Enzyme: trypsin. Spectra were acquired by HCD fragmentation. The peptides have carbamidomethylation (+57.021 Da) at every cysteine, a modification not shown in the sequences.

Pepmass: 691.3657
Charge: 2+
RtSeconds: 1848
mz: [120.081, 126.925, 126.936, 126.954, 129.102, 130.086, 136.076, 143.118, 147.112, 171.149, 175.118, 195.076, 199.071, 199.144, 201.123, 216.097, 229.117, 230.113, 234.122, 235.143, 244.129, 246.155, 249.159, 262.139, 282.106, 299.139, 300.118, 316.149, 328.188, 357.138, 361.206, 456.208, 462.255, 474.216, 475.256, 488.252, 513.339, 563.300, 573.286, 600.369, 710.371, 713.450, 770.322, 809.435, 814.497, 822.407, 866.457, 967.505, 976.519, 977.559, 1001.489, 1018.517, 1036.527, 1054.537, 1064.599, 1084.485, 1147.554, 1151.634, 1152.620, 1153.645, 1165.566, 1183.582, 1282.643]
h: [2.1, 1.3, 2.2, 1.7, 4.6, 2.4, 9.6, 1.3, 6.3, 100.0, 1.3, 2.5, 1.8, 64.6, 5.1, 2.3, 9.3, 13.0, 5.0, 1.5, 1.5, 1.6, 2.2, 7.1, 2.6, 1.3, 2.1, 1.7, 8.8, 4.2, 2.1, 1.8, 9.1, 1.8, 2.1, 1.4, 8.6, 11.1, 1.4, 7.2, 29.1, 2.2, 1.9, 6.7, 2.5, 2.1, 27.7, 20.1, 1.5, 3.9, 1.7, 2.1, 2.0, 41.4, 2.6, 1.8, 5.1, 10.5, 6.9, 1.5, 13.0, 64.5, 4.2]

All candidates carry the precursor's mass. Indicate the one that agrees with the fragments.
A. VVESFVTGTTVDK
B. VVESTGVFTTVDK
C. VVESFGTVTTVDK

B
The b and y ions that match come to 11 for A, 15 for B and 11 for C.

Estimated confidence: 99%
Annotated peaks: F immonium = 120.08 | y1-H2O = 129.10 | y1-NH3 = 130.09 | y1 = 147.11 | a2 = 171.15 | b2 = 199.14 | int TV = 201.12 | int VE = 229.12 | y2-H2O = 244.13 | y2 = 262.14 | int VES = 316.15 | b3 = 328.19 | y3 = 361.21 | y4 = 462.26 | y9-H2O++ = 475.26 | y5 = 563.30 | b6 = 573.29 | y6 = 710.37 | y7 = 809.44 | y8 = 866.46 | y9 = 967.51 | y10-H2O = 1036.53 | y10 = 1054.54 | y11-H2O = 1165.57 | y11 = 1183.58 | y12 = 1282.64